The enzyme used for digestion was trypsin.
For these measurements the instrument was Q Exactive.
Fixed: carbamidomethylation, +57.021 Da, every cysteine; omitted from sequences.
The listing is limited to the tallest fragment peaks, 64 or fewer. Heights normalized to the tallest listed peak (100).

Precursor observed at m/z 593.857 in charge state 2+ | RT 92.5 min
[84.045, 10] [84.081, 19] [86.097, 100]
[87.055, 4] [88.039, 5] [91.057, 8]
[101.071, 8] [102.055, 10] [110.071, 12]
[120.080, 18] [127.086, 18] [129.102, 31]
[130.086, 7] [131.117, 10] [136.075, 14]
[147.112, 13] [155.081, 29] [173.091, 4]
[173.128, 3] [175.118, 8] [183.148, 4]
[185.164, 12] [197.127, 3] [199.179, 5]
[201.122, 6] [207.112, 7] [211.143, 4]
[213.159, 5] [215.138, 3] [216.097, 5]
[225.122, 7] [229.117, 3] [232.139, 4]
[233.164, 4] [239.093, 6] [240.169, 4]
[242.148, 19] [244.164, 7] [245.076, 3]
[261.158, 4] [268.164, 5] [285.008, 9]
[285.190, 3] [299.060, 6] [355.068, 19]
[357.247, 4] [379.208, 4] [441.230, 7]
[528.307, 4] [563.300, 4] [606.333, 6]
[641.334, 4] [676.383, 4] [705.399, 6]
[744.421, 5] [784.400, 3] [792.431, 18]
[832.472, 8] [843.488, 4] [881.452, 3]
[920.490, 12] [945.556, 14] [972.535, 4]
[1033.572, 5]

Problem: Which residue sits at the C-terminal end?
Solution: Lysine, i.e. K.

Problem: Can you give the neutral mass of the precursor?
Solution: First m/z − 1.00728, then × 2: 1185.699 Da.

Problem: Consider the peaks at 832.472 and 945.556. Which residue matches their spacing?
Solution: The distance between the peaks is 113.084, which fits the residue mass of leucine or isoleucine (L/I), 113.084.

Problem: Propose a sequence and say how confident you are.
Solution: {"IQLGVLSTVEK": "firm, 99%"}

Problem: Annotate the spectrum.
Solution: {"147.112": "y1", "563.300": "y5", "676.383": "y6", "832.472": "y8", "945.556": "y9", "242.148": "b2", "129.102": "y1-H2O", "130.086": "y1-NH3", "528.307": "y10-H2O++", "225.122": "b2-NH3", "84.045": "E-H2O immonium", "84.081": "K-NH3 immonium", "86.097": "L/I immonium", "101.071": "Q immonium", "102.055": "E immonium"}